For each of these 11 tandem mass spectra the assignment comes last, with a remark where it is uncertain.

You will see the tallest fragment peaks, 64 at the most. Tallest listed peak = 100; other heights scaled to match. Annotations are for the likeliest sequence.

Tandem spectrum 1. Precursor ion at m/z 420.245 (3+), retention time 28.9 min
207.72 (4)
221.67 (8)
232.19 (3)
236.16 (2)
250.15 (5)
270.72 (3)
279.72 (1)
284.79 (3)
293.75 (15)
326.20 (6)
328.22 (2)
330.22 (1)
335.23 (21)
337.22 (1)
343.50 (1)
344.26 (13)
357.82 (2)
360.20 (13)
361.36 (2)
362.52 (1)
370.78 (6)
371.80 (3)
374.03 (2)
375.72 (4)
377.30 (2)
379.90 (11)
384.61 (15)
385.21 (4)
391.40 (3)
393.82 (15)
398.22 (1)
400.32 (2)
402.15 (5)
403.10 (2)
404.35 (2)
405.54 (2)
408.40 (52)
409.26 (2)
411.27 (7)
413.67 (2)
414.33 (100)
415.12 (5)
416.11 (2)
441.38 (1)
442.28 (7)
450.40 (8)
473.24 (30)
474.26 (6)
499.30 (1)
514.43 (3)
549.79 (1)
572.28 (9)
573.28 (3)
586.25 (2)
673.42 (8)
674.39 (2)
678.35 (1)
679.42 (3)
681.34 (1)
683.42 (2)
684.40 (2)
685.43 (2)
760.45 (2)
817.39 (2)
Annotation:
232.19,y2 +GR
473.24,y5 +PGS
572.28,y6 +V
344.26,b3(2+) +(tmtpro)-EPR
393.82,b4(2+) +V
442.28,b5(2+) +P
514.43,b7(2+) +GS
335.23,b3-H2O(2+)
384.61,b4-H2O(2+)
414.33,precursor-H2O(3+)
474.26,y5 iso1
573.28,y6 iso1
Best hit: (tmtpro)-EPRVPGSGR - less likely, 30%; none of these - more likely than not, 70%

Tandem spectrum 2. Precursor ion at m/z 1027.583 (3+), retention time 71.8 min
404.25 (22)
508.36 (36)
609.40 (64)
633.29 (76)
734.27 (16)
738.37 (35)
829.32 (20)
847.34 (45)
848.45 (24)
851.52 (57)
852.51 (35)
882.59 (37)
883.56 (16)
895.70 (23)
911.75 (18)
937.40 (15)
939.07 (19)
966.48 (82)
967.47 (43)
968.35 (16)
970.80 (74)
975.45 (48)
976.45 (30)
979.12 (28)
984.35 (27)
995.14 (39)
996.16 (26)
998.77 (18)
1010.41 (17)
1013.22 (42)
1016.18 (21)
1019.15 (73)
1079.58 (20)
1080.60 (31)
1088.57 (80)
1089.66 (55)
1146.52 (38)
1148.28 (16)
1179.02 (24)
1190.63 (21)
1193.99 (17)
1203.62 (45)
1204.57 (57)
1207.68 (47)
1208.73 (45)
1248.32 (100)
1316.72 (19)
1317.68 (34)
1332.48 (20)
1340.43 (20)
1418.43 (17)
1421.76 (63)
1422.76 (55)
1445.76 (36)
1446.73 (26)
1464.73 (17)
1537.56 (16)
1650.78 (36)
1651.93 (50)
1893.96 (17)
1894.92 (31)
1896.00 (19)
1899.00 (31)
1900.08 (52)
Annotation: none
Best hit: none found

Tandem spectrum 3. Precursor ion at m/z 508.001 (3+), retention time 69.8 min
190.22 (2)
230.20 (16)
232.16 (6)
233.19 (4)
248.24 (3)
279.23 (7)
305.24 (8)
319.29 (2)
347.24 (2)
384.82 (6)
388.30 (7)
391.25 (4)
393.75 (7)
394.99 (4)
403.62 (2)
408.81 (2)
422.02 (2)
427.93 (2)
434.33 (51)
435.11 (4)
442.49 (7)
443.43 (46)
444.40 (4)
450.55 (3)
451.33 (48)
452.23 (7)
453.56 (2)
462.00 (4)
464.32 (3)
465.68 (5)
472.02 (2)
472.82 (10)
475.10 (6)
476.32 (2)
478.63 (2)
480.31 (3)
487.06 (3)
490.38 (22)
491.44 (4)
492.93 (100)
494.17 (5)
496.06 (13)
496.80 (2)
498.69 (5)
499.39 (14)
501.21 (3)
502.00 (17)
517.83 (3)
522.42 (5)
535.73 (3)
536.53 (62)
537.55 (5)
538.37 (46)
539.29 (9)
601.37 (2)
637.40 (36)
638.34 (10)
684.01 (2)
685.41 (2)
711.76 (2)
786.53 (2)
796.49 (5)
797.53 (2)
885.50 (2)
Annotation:
451.33,y1 +K(tmtpro)
538.37,y2 +S
637.40,y3 +V
685.41,b4
786.53,b5 +T
885.50,b6 +V
443.43,b6(2+)
492.93,b7(2+) +V
536.53,b8(2+) +S
434.33,b6-H2O(2+) or y1-NH3
502.00,precursor-H2O(3+)
452.23,y1 iso1
539.29,y2 iso1
638.34,y3 iso1
Best hit: (tmtpro)-APVLTVVSK(tmtpro) - more likely than not, 75%; none of these - less likely, 25%

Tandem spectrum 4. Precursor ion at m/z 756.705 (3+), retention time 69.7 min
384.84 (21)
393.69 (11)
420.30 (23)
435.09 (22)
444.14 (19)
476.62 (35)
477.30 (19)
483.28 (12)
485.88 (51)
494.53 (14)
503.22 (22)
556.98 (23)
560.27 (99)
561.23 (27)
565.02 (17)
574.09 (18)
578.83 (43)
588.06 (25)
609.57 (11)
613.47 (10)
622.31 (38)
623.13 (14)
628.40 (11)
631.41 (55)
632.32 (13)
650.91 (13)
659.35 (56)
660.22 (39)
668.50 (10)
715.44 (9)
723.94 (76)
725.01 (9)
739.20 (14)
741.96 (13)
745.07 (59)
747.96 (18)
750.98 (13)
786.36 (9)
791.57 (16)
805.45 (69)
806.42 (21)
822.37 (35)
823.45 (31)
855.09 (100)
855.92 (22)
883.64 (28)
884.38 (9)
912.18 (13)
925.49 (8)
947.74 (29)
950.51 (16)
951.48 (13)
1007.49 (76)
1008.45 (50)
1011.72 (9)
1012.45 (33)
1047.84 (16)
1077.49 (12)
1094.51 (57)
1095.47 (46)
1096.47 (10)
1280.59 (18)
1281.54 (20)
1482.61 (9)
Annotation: none
Best hit: unassigned

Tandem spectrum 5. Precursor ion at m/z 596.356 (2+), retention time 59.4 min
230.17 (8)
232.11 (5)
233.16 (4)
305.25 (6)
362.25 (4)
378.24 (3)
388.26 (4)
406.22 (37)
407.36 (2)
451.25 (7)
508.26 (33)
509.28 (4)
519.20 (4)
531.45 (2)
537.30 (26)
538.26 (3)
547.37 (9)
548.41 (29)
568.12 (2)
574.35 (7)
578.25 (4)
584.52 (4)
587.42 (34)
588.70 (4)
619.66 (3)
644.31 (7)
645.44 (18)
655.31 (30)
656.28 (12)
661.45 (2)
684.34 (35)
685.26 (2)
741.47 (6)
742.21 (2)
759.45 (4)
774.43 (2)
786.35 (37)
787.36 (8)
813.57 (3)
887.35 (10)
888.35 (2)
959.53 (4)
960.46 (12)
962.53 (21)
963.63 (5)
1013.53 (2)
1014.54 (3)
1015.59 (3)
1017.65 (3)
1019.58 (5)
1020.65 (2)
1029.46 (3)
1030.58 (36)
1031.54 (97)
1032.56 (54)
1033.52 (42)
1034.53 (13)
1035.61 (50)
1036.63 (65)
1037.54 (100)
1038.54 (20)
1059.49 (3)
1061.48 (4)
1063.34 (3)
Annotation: none
Best hit: no confident match

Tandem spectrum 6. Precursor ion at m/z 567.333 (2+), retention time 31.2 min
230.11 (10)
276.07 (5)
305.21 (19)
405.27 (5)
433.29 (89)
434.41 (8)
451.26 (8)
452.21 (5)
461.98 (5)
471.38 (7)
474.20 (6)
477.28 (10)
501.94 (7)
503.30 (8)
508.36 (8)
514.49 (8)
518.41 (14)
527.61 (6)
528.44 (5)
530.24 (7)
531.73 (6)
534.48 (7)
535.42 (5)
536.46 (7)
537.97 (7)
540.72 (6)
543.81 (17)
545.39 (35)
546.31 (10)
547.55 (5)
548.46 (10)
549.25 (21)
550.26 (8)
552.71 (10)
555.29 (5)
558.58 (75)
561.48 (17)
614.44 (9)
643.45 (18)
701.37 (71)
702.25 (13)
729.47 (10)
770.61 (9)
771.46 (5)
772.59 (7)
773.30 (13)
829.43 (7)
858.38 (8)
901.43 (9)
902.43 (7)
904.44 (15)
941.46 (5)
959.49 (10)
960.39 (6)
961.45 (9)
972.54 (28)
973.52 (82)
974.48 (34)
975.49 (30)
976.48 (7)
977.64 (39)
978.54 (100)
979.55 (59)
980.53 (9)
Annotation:
276.07,y2 +TR
701.37,y6
433.29,b1 +(tmtpro)-Q
530.24,b2 +P
643.45,b3 +L
858.38,b5 +NT
959.49,b6 +T
474.20,y4-NH3
941.46,b6-H2O
405.27,a1
729.47,a4
558.58,precursor-H2O(2+)
434.41,b1 iso1
702.25,y6 iso1
960.39,b6 iso1
Best hit: (tmtpro)-QPLNTTR - about even, 50%; none of these - about even, 50%

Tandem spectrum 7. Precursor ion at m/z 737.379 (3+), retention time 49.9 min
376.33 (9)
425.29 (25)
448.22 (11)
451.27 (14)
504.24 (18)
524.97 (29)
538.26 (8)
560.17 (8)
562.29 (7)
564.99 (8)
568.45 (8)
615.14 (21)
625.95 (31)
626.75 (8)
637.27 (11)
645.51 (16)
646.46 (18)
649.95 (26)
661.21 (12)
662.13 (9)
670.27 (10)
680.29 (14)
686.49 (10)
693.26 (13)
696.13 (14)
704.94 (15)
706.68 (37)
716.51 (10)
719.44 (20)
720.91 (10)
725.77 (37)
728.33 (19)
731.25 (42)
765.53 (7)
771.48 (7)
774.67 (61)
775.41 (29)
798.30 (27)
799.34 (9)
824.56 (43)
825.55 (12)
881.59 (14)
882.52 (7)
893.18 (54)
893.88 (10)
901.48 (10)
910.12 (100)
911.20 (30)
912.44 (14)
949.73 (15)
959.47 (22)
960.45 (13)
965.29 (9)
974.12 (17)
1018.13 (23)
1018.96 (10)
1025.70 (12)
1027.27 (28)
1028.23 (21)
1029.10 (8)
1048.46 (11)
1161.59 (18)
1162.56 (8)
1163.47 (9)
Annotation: none
Best hit: unknown

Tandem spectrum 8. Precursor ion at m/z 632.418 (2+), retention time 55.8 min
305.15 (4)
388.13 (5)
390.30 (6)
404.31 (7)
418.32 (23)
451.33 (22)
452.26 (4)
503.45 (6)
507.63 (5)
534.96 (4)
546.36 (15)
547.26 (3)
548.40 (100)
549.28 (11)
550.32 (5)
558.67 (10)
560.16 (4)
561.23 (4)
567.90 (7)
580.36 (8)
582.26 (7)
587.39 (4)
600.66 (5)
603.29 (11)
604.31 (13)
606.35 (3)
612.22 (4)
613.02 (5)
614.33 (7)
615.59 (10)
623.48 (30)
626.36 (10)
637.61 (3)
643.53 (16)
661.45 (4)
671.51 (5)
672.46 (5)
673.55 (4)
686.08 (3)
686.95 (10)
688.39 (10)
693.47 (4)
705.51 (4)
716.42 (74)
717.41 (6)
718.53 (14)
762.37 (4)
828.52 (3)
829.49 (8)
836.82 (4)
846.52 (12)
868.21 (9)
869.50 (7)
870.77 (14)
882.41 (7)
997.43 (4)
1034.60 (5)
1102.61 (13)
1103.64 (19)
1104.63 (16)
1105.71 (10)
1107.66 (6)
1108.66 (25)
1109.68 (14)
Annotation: none
Best hit: none found

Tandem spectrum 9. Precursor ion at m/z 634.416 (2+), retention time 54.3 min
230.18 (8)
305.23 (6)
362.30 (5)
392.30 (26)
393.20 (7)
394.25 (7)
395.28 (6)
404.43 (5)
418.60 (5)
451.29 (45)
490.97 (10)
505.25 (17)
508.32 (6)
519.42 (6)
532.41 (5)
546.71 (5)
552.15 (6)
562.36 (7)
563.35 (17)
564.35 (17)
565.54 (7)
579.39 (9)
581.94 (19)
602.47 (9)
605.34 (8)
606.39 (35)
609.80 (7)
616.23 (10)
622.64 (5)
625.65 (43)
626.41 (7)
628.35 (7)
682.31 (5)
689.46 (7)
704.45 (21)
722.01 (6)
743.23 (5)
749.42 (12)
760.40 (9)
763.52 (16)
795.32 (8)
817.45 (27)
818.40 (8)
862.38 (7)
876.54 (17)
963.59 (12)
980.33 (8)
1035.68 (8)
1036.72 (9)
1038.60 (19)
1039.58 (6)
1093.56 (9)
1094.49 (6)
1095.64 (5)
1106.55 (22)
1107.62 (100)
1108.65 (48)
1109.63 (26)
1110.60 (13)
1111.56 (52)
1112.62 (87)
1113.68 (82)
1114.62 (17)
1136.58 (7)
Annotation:
451.29,y1 +K(tmtpro)
508.32,y2 +G
579.39,y3 +A
749.42,y5 +GL
862.38,y6 +L
519.42,b2 +(tmtpro)-TL
689.46,b4 +GL
760.40,b5 +A
817.45,b6 +G
562.36,y3-NH3
625.65,precursor-H2O(2+)
818.40,b6 iso1
Best hit: (tmtpro)-TLGLAGK(tmtpro) - about even, 50%; none of these - about even, 50%

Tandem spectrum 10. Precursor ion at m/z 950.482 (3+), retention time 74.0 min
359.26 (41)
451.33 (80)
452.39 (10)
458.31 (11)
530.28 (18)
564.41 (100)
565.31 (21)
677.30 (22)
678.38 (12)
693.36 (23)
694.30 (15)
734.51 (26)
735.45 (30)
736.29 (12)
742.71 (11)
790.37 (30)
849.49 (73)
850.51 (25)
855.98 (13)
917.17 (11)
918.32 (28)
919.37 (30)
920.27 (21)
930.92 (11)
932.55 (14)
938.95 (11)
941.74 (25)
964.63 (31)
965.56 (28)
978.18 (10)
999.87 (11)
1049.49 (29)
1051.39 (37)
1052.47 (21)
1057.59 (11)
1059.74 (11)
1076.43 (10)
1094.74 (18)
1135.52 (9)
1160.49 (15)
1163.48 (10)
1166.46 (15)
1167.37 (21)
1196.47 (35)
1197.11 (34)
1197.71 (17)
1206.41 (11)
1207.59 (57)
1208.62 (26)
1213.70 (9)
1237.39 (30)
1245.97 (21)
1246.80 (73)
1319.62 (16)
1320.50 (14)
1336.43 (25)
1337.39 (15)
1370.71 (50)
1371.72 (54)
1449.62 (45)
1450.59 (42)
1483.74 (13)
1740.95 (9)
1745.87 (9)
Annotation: none
Best hit: no confident match

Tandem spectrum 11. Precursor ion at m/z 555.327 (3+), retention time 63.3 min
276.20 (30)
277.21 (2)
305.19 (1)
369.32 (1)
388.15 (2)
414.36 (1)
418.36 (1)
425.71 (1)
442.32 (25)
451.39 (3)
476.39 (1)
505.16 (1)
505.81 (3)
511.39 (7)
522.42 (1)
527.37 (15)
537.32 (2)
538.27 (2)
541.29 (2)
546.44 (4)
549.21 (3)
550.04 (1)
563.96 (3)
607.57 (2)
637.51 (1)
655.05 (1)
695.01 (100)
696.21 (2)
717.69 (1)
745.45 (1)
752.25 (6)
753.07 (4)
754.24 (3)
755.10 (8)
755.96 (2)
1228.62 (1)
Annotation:
276.20,y2 +TR
538.27,y4 +FD
563.96,b4(2+)
695.01,b6(2+) +FD
Best hit: (tmtpro)-K(tmtpro)LFEFDTR - highly likely, 85%; none of these - less likely, 15%
Calculated monoisotopic mass: 1662.9590 Da; Source protein: WD repeat domain phosphoinositide-interacting protein 4 (WDR45, Q9Y484); Protein positions: 134-141; Protein's organism: Homo sapiens

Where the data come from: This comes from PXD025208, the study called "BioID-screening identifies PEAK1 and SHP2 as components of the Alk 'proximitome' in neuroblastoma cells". The sample is from Homo sapiens. Conditions of this sample: strain: neuroblastoma cell line expressing inducible ALK-BirA*; material: cells; extract: streptavidin pull-down of biotinylated proteins. Digestion of the proteins employed trypsin. Instrument: Orbitrap Fusion Lumos, CID. MS2 resolution: low (0.5 m/z tolerance).